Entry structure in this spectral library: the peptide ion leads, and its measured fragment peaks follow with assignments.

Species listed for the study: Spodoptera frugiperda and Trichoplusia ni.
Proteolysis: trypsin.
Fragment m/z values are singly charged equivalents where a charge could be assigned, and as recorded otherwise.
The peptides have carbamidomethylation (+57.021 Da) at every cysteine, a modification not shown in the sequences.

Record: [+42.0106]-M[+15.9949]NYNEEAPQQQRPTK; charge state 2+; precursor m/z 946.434
mz[126.06]=16 mz[127.04]=3 mz[129.10]=3(y(1)-H2O) mz[136.08]=8(imm(Y)) mz[138.05]=29 mz[145.05]=4 mz[147.11]=4(y(1)) mz[163.06]=5
mz[168.07]=14 mz[186.08]=9 mz[190.05]=49(b(1)) mz[204.09]=43 mz[226.12]=5(int. PQ) mz[240.10]=11(b(2)-CH4SO) mz[244.09]=6(int. NE) mz[250.12]=23(int. NY-CO)
mz[278.11]=12(int. NY) mz[304.10]=37(b(2)) mz[345.21]=10(y(3)) mz[354.18]=4(int. PQQ) mz[373.14]=7(int. NEE) mz[375.17]=6 mz[392.16]=7(int. NYN) mz[403.16]=8(b(3)-CH4SO)
mz[407.15]=3(int. YNE) mz[422.14]=4 mz[439.16]=11(a(3)) mz[444.17]=3(int. NEEA) mz[467.16]=16(b(3)) mz[501.32]=8(y(4)) mz[521.20]=4(int. NYNE) mz[536.19]=3
mz[581.20]=3(b(4)) mz[629.38]=7(y(5)) mz[633.22]=3 mz[638.34]=7(int. PQQQR) mz[646.25]=6(b(5)-CH4SO) mz[693.22]=3(b(5)-NH3) mz[710.24]=15(b(5)) mz[757.43]=9(y(6))
mz[851.91]=3(y(14)++) mz[852.40]=20 mz[854.45]=9 mz[882.47]=3 mz[885.49]=4(y(7)) mz[925.49]=4 mz[935.43]=4 mz[965.52]=11(y(8)-NH3)
mz[982.54]=100(y(8)) mz[1036.55]=3(y(9)-NH3) mz[1053.58]=42(y(9)) mz[1055.47]=24 mz[1164.60]=5(y(10)-H2O) mz[1182.62]=25(y(10)) mz[1293.66]=4(y(11)-H2O) mz[1311.67]=18(y(11))
mz[1408.68]=7(y(12)-NH3) mz[1425.71]=28(y(12)) mz[1588.77]=6(y(13)) mz[1702.81]=3(y(14)) mz[1756.82]=3 mz[1810.83]=6 mz[1827.86]=18 mz[1891.85]=6(precursor)
How sure: 0.99

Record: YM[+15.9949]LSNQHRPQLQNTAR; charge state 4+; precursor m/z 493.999
mz[110.07]=21(imm(H)) mz[112.09]=6(imm(R-NH3)) mz[115.09]=5 mz[119.05]=7 mz[119.08]=18 mz[129.10]=17 mz[130.09]=7 mz[136.08]=80(imm(Y))
mz[147.04]=8 mz[147.11]=11 mz[157.11]=5(y(1)-H2O) mz[158.09]=8(y(1)-NH3) mz[169.13]=8 mz[173.13]=5 mz[175.12]=41(y(1)) mz[185.16]=8
mz[195.08]=9 mz[200.14]=5 mz[201.12]=5 mz[219.11]=7 mz[230.08]=27 mz[230.11]=23 mz[233.13]=8 mz[244.17]=4
mz[246.16]=6(y(2)) mz[246.18]=4 mz[247.11]=8(b(2)-CH4SO) mz[311.11]=7(b(2)) mz[347.20]=6(y(3)) mz[399.24]=4 mz[431.24]=4 mz[442.28]=9
mz[461.25]=18(y(4)) mz[472.29]=92 mz[497.24]=13 mz[514.26]=85 mz[544.32]=14 mz[572.28]=7 mz[589.30]=13(y(5)) mz[659.35]=21
mz[698.35]=6 mz[702.39]=5(y(6)) mz[758.41]=34 mz[811.43]=4 mz[829.44]=4 mz[868.46]=5 mz[927.50]=10(y(8)) mz[961.50]=4
mz[968.52]=14 mz[985.54]=100 mz[1066.58]=4(y(9)-NH3) mz[1083.60]=12(y(9)) mz[1179.60]=5 mz[1203.63]=10(y(10)-NH3) mz[1207.59]=10(b(10)-CH4SO) mz[1220.66]=24(y(10))
mz[1331.70]=9(y(11)-NH3) mz[1348.72]=8(y(11)) mz[1445.74]=6(y(12)-NH3) mz[1462.76]=11(y(12)) mz[1532.77]=16(y(13)-NH3) mz[1549.79]=26(y(13)) mz[1672.86]=5 mz[1711.87]=4
How sure: 0.99

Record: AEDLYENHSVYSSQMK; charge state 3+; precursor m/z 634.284
mz[110.07]=36(imm(H)) mz[117.10]=14 mz[127.05]=7 mz[129.10]=52(y(1)-H2O) mz[130.09]=27(y(1)-NH3) mz[133.04]=9 mz[133.06]=10 mz[136.08]=64(imm(Y))
mz[141.10]=9 mz[147.11]=45(y(1)) mz[155.08]=34 mz[159.11]=11 mz[169.10]=8 mz[173.09]=100(a(2)) mz[173.13]=48 mz[175.12]=15
mz[201.09]=57(b(2)) mz[201.12]=46(int. DL-CO) mz[211.11]=10 mz[215.14]=7 mz[216.10]=8(int. SQ) mz[218.06]=11 mz[218.15]=13 mz[228.13]=13
mz[229.12]=14(int. DL) mz[245.08]=12(int. ED) mz[249.16]=9 mz[275.17]=9 mz[278.15]=23(y(2)) mz[293.11]=10(int. YE) mz[294.18]=12 mz[297.16]=10
mz[315.11]=15 mz[316.11]=46(b(3)) mz[353.22]=10 mz[358.16]=9 mz[371.17]=18 mz[385.19]=15 mz[386.15]=9 mz[389.19]=14(y(3)-NH3)
mz[403.20]=7 mz[414.27]=10 mz[456.26]=7 mz[474.28]=8 mz[484.26]=7 mz[511.33]=61 mz[536.29]=12 mz[580.28]=14(y(5))
mz[624.41]=10 mz[712.30]=8 mz[743.34]=31(y(6)) mz[753.45]=10 mz[842.40]=16(y(7)) mz[851.38]=9 mz[929.44]=26(y(8)) mz[1049.60]=9
mz[1066.50]=18(y(9)) mz[1096.54]=16 mz[1146.49]=8 mz[1180.54]=15(y(10)) mz[1267.62]=46 mz[1309.58]=10(y(11)) mz[1455.63]=10(y(12)-NH3) mz[1472.64]=16(y(12))
How sure: 0.99

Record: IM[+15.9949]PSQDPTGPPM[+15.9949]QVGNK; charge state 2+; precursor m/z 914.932
mz[120.08]=3 mz[129.10]=12(y(1)-H2O) mz[130.09]=4(y(1)-NH3) mz[133.04]=7 mz[147.11]=9(y(1)) mz[157.10]=7 mz[169.13]=7 mz[175.12]=10
mz[178.06]=3 mz[180.10]=100 mz[185.09]=12 mz[197.13]=4(b(2)-CH4SO) mz[203.12]=6 mz[216.10]=3 mz[244.10]=11 mz[245.10]=4
mz[251.12]=6 mz[261.13]=30(b(2)) mz[261.16]=9(y(2)) mz[283.14]=5 mz[285.16]=7(int. QVG) mz[289.10]=3 mz[295.14]=19(int. PSQ-H2O) mz[313.15]=13(int. PSQ)
mz[318.18]=30(y(3)) mz[331.12]=14(int. SQD) mz[384.23]=7 mz[410.17]=3 mz[411.15]=4 mz[417.25]=11(y(4)) mz[428.18]=89(int. PSQD) mz[470.21]=3(int. PPM[+15.9949]Q)
mz[497.31]=7 mz[511.21]=3 mz[528.28]=4 mz[533.27]=4 mz[545.31]=4(y(5)) mz[562.29]=3 mz[568.34]=5 mz[569.28]=3(int. PPM[+15.9949]QV)
mz[608.26]=3 mz[626.29]=8 mz[683.30]=8 mz[725.39]=3(y(7)-CH4SO) mz[760.40]=4 mz[789.39]=6(y(7)) mz[822.45]=24(y(8)-CH4SO) mz[824.40]=5
mz[879.47]=16(y(9)-CH4SO) mz[886.45]=30(y(8)) mz[916.56]=3 mz[943.46]=22(y(9)) mz[980.52]=4(y(10)-CH4SO) mz[1044.51]=6(y(10)) mz[1060.55]=5 mz[1077.57]=57(y(11)-CH4SO)
mz[1123.56]=3(y(11)-H2O) mz[1124.54]=6(y(11)-NH3) mz[1141.57]=67(y(11)) mz[1192.60]=9(y(12)-CH4SO) mz[1256.59]=10(y(12)) mz[1504.74]=30(y(15)-CH4SO) mz[1550.72]=6 mz[1568.74]=30
How sure: 0.99

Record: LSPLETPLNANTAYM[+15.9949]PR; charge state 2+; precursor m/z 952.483
mz[110.07]=6 mz[115.09]=3 mz[120.08]=6 mz[129.10]=7 mz[136.08]=7(imm(Y)) mz[147.11]=6 mz[173.13]=4(a(2)) mz[175.12]=14(y(1))
mz[183.15]=50 mz[185.09]=7 mz[197.13]=3 mz[199.18]=4 mz[201.12]=6(b(2)) mz[211.14]=44 mz[213.09]=6 mz[215.14]=4
mz[243.13]=6 mz[263.14]=4 mz[272.17]=13(y(2)) mz[280.17]=14(b(3)-H2O) mz[294.18]=3(int. TPL-H2O) mz[298.18]=9(b(3)) mz[310.14]=5 mz[312.19]=5(int. TPL)
mz[325.19]=10(int. PLN) mz[340.19]=44(int. PLE) mz[344.18]=4(int. LET) mz[345.22]=5 mz[357.21]=3 mz[358.14]=4 mz[383.26]=5 mz[396.22]=4(int. PLNA)
mz[397.21]=3 mz[419.21]=5(y(3)) mz[423.22]=13 mz[427.22]=7(int. SPLE) mz[441.23]=25(int. PLET) mz[464.25]=10 mz[474.27]=5 mz[475.27]=7
mz[510.26]=6 mz[582.27]=6(y(4)) mz[623.34]=4(b(6)-H2O) mz[653.31]=5(y(5)) mz[754.35]=5(y(6)) mz[804.40]=8(y(7)-CH4SO) mz[868.40]=12(y(7)) mz[875.44]=10(y(8)-CH4SO)
mz[934.40]=15 mz[939.43]=12(y(8)) mz[989.48]=12(y(9)-CH4SO) mz[1053.48]=14(y(9)) mz[1102.57]=5(y(10)-CH4SO) mz[1181.60]=3 mz[1199.62]=100(y(11)-CH4SO) mz[1246.57]=4
mz[1256.64]=5 mz[1263.61]=73(y(11)) mz[1300.67]=28(y(12)-CH4SO) mz[1364.66]=21(y(12)) mz[1411.68]=4 mz[1429.70]=14(y(13)-CH4SO) mz[1493.70]=4(y(13)) mz[1494.73]=4
How sure: 0.99

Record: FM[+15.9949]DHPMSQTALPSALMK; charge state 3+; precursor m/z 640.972
mz[110.07]=21(imm(H)) mz[116.07]=7 mz[120.08]=45(imm(F)) mz[127.05]=13 mz[129.10]=20(y(1)-H2O) mz[130.09]=14(y(1)-NH3) mz[133.04]=16 mz[136.08]=25
mz[143.12]=10 mz[147.11]=21(y(1)) mz[167.08]=6 mz[171.11]=8 mz[173.09]=8 mz[175.12]=19 mz[185.09]=11 mz[187.14]=13
mz[190.06]=6 mz[201.12]=10 mz[214.09]=10 mz[216.10]=7 mz[218.06]=37 mz[238.12]=15(int. PSA-H2O) mz[249.16]=7 mz[255.15]=12
mz[256.13]=33(int. PSA) mz[258.14]=9 mz[263.14]=10 mz[272.17]=38 mz[278.15]=16(y(2)) mz[283.14]=7 mz[286.14]=8 mz[319.11]=9
mz[330.07]=6 mz[341.22]=19 mz[347.10]=82 mz[369.21]=31(int. ALPS) mz[385.26]=8 mz[391.24]=12(y(3)) mz[424.26]=7 mz[462.28]=7(y(4))
mz[500.26]=9(int. PSALM) mz[547.20]=14(b(4)) mz[548.32]=10 mz[549.31]=17 mz[646.36]=100(y(6)) mz[661.40]=18 mz[662.41]=24 mz[759.44]=16(y(7))
mz[775.29]=12(b(6)) mz[777.43]=7 mz[830.48]=9(y(8)) mz[833.45]=24 mz[834.45]=45 mz[844.31]=10(b(7)-H2O) mz[862.32]=7(b(7)) mz[879.35]=9
mz[932.52]=12 mz[933.53]=29 mz[990.38]=11(b(8)) mz[1061.57]=9 mz[1073.42]=27(b(9)-H2O) mz[1091.43]=7(b(9)) mz[1116.46]=9 mz[1119.59]=8
How sure: 0.95